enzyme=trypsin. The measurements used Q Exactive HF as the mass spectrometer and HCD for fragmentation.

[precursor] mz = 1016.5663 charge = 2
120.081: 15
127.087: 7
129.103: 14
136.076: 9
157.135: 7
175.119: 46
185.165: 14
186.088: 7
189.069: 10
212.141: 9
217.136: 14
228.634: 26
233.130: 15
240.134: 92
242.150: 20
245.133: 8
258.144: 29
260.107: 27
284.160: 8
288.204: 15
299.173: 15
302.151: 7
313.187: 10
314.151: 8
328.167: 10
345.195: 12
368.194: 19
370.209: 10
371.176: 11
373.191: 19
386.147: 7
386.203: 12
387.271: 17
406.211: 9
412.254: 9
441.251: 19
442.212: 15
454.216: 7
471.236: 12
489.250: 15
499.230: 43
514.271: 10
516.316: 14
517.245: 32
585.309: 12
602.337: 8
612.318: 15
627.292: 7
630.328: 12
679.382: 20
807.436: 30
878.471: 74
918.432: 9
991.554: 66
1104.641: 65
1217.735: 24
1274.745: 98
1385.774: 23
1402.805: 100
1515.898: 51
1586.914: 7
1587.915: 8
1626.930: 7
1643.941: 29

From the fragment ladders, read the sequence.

Converting the precursor at m/z 1016.5663 (2+) to neutral mass gives 2031.118 Da.

y ions read from the C-terminal end; the starting point is water plus a proton (19.018):
y1 175.119: +156.101 = R
y2 288.204: +113.085 = L/I
y3 387.271: +99.067 = V
y4 516.316: +129.045 = E
y5 679.382: +163.066 = Y
y6 807.436: +128.054 = Q
y7 878.471: +71.035 = A
y8 991.554: +113.083 = L/I
y9 1104.641: +113.087 = L/I
y10 1217.735: +113.094 = L/I
y11 1274.745: +57.010 = G
y12 1402.805: +128.060 = Q
y13 1515.898: +113.093 = L/I
y? 1643.941: +128.043 = a gap that may be Q, or A + G (this step gives no order)
Final y -> MH+: 388.18 = residues not identified by this step

Stepping through the b ions from the N-terminus, beginning from a proton (1.007):
b? 258.144: +257.137 = a gap that may be E + K, or R + T (this step gives no order)
b? 517.245: +259.101 = a gap that may be C(+57.02) + V, or M + Q (this step gives no order)
b? 630.328: +113.083 = L/I

Between the cleavages of b 258.144 and y 1643.941, by the precursor mass: 131.05 = M

That gives [257.137]M[128.043]LQGLLLAQYEVLR; these steps do not settle the rest. L stands for leucine or isoleucine, which have the same mass.

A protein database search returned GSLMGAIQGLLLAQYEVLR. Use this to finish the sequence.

- GSL: calculated 257.138, observed 257.137
- GA: calculated 128.059, observed 128.043
The whole peptide comes to 2031.119 Da, against 2031.118 measured.

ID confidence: 99%
What each peak is: immonium Y = 136.076; y1 = 175.119; int(QG) = 186.088; int(MG) = 189.069; int(LM-CO) = 217.136; b3-H2O = 240.134; int(IQ) = 242.150; int(LM) = 245.133; b3 = 258.144; int(MGA) = 260.107; y2 = 288.204; int(IQG) = 299.173; int(LMG) = 302.151; int(AIQ) = 313.187; int(GAIQ) = 370.209; b4-H2O = 371.176; int(LMGA) = 373.191; y3 = 387.271; int(IQGL) = 412.254; a6 = 489.250; b6-H2O = 499.230; y4 = 516.316; b6 = 517.245; a7 = 602.337; b7-H2O = 612.318; b7 = 630.328; y5 = 679.382; y6 = 807.436; y7 = 878.471; y8 = 991.554; y9 = 1104.641; y10 = 1217.735; y11 = 1274.745; y12-NH3 = 1385.774; y12 = 1402.805; y13 = 1515.898; y14 = 1586.914; y14 iso1 = 1587.915; y15-NH3 = 1626.930; y15 = 1643.941